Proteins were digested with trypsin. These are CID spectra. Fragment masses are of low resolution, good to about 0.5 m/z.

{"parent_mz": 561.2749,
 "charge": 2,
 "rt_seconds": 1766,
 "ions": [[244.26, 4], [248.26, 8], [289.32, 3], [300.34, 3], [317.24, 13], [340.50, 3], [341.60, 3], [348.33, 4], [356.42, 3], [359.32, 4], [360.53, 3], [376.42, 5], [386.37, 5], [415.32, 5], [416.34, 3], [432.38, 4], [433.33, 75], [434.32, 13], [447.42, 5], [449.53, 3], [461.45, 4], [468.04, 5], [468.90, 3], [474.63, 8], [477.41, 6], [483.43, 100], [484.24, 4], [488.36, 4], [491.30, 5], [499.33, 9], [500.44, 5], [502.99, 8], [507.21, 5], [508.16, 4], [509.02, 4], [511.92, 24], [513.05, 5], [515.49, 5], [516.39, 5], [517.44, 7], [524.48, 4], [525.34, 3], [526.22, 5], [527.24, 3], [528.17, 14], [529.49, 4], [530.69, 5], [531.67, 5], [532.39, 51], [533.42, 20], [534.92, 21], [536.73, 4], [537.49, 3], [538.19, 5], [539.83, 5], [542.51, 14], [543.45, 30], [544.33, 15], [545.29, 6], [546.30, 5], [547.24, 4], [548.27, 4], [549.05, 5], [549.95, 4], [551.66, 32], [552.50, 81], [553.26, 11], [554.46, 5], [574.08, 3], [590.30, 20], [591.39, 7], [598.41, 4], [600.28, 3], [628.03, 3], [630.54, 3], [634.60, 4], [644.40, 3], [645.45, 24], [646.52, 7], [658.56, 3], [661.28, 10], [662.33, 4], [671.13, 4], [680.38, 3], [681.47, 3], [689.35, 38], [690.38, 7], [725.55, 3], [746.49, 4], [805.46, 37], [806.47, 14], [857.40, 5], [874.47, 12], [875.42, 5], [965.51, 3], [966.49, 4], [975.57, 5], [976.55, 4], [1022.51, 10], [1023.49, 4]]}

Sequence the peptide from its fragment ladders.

For the precursor at m/z 561.2749 in charge state 2+, the neutral mass is 1120.535 Da.

The y series goes from the C-terminus, and its starting value is water plus a proton (19.018):
y2 248.26: +229.24 = a gap consistent with D + N, or K/Q + T
y4 433.33: +185.07 = a gap consistent with A + N, or G + K/Q
y5 532.39: +99.06 = V
y6 645.45: +113.06 = L/I
y7 805.46: +160.01 = C(+57.02)
y8 965.51: +160.05 = C(+57.02)
y9 1022.51: +57.00 = G
From the end of the y ladder to the whole peptide (MH+): 99.03 = V

b ladder (N-terminus first), start = proton (1.007):
b 317.24: +316.23 = a gap consistent with C(+57.02) + R
b 590.30: +273.06 = a gap consistent with C(+57.02) + L/I, or S + W
b 689.35: +99.05 = V
b 874.47: +185.12 = a gap consistent with A + N, or G + K/Q
b 975.57: +101.10 = T
Delta (MH+ - H2O - last b): 127.96 = K/Q

From these steps alone: VGC[Carbamidomethyl]C[Carbamidomethyl]LV{185.12}T(K/Q). Each L may be isoleucine.

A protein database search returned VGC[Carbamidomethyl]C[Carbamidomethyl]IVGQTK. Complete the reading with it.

Gap 185.12 -> GQ (185.080)
The whole peptide comes to 1120.537 Da, against 1120.535 measured.

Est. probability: 99%
Fragment assignments:
m/z 248.26: y2
m/z 317.24: b3
m/z 415.32: y4-H2O
m/z 433.33: y4
m/z 434.32: y4 M+1
m/z 483.43: y8++
m/z 511.92: y9++
m/z 532.39: y5
m/z 533.42: y5 M+1
m/z 552.50: precursor-H2O++
m/z 590.30: b5
m/z 591.39: b5 M+1
m/z 645.45: y6
m/z 646.52: y6 M+1
m/z 689.35: b6
m/z 690.38: b6 M+1
m/z 805.46: y7
m/z 806.47: y7 M+1
m/z 857.40: b8-NH3
m/z 874.47: b8
m/z 875.42: b8 M+1
m/z 965.51: y8
m/z 975.57: b9
m/z 1022.51: y9
m/z 1023.49: y9 M+1